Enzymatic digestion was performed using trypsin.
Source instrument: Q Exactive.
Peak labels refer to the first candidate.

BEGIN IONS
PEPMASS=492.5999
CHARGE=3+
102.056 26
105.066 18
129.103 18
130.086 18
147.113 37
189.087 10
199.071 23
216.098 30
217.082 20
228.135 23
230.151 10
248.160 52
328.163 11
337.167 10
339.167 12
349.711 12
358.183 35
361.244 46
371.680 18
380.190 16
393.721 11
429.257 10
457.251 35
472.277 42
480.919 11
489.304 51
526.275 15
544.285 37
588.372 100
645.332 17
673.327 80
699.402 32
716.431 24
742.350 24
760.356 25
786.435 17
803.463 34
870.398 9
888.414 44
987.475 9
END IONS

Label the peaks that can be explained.
y(1) (147.113), y(2) (248.160), y(3) (361.244), y(4) (489.304), y(5) (588.372), y(6) (716.431), y(7) (803.463), b(3) (358.183), b(4) (457.251), b(5) (544.285), b(6) (673.327), b(6)^2 (337.167), b(7) (760.356), b(8) (888.414), y(1)-H2O (129.103), y(1)-NH3 (130.086), y(2)-H2O (230.151), y(4)-NH3 (472.277), y(6)-NH3 (699.402), y(6)-H2O^2 (349.711), y(7)-NH3 (786.435), y(7)-NH3^2 (393.721), b(5)-H2O (526.275), b(6)-H2O^2 (328.163), b(7)-H2O (742.350), b(7)-H2O^2 (371.680), b(8)-H2O (870.398), a(4) (429.257), a(6) (645.332), SE-CO internal (189.087), SE-H2O internal (199.071), SQ internal (216.098), SE internal (217.082), QV internal (228.135), E immonium (102.056)

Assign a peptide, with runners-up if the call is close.
SNRVSESQVQLTK [99%]

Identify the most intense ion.
Ion y(5) is the peak at m/z 588.372: the last 5 residues (VQLTK), charge 1+.

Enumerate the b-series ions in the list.
b3, b4, b5, b6, b7 and b8.

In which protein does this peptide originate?
Vitellogenin B1 (vtg b1, Q7SZF6), residues 269 to 281; the same sequence is also encoded elsewhere (other genes: 1).

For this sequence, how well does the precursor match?
The mass error is +2.6 ppm, as the calculated m/z is 492.5986.